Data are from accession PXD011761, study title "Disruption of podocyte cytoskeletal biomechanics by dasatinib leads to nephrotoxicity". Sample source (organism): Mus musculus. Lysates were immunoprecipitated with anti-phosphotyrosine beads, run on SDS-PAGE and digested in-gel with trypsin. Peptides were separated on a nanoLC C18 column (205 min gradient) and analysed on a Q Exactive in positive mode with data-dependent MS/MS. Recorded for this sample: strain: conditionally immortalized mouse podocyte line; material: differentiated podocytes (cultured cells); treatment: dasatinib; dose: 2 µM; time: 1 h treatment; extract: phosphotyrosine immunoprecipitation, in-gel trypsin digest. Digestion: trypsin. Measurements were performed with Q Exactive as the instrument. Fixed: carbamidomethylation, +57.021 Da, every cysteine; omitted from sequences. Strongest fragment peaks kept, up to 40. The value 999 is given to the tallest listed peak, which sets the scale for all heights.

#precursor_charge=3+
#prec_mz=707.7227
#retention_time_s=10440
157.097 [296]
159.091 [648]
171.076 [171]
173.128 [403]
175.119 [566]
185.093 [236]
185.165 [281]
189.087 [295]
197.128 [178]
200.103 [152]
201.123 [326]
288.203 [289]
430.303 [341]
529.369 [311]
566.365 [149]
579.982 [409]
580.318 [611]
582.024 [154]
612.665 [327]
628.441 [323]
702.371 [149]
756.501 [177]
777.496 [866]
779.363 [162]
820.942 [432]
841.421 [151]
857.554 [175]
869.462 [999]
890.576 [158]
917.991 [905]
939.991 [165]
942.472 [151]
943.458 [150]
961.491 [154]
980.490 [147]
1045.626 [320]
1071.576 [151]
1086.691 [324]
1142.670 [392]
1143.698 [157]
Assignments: 430.303: y4, 529.369: y5, 628.441: y6, 756.501: y7, 857.554: y8, 1045.626: y10, 1142.670: y11, 779.363: b6, 961.491: b8-H2O, 189.087: a2, 159.091: imm W
Sequence: SEWKFTVTPSTTQVVGILK
Match probability: 90%
Not ruled out: none
Modifications: none; Theoretical neutral mass: 2120.1518 Da; Error: -2.6 ppm; Intensity explained: 26%; Backbone bonds with an ion: 8 of 18; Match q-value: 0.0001; From protein: F-actin-capping protein subunit alpha-2 (Capza2, P47754); Protein positions: 175-193; Residues whose order the peaks leave open: S1-T6, V7-T8, S10-T11, G16-K19